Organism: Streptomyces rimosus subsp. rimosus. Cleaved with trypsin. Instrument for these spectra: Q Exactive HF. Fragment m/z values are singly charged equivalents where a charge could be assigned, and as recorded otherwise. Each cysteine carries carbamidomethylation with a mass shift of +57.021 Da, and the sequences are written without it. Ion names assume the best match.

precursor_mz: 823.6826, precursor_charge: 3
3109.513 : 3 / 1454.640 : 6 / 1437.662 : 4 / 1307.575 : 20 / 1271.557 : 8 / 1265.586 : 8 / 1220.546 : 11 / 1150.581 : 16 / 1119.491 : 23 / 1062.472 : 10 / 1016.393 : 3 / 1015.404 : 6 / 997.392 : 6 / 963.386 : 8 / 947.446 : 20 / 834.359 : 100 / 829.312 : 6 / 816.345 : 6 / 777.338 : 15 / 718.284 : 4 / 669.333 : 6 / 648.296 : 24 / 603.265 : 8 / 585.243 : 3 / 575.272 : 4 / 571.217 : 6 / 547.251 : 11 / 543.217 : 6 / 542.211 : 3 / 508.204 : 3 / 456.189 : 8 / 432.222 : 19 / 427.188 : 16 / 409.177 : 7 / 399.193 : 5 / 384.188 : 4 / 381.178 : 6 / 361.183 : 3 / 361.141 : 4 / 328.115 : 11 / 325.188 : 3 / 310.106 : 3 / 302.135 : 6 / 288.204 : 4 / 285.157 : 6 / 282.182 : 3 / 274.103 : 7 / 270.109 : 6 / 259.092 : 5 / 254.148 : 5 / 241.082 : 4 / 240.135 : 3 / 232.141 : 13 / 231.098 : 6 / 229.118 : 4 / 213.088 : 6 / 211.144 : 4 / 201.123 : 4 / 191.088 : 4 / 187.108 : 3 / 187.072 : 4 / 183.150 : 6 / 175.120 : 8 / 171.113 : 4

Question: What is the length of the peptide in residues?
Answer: 23 residues.

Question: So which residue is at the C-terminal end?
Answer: Arginine (R)

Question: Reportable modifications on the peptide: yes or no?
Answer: None to report.

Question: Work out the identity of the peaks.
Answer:
- 175.120: y1 +R
- 232.141: y2 +G
- 361.183: y3 +E
- 432.222: y4 +A
- 547.251: y5 +D
- 648.296: y6 +T
- 777.338: y7 +E
- 834.359: y8 +G
- 947.446: y9 +I
- 1062.472: y10 +D
- 1119.491: y11 +G
- 1220.546: y12 +T
- 1307.575: y13 +S
- 1454.640: y14 +F
- 259.092: b2 +EE
- 1015.404: b9
- 816.345: y8-H2O
- 241.082: b2-H2O
- 328.115: b3-H2O
- 427.188: b4-H2O
- 542.211: b5-H2O
- 997.392: b9-H2O
- 231.098: a2
- 171.113: internal IG
- 187.072: internal GE
- 187.108: internal SV
- 201.123: internal DI-CO
- 213.088: internal DP
- 229.118: internal DI
- 270.109: internal PDG
- 274.103: internal TGD
- 302.135: internal SVD
- 456.189: internal PDGW

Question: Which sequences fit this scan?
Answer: EESVDPDGWFSTGDIGETDAEGR
Confidence: very high, 99%
Also possible: n/a

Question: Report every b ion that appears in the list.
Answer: b2 and b9.

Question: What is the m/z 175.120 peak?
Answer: It is y1 at m/z 175.120: the last residue (R), charge 1+.

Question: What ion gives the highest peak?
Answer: m/z 834.359, ion y8, the last 8 residues (GETDAEGR), charge 1+.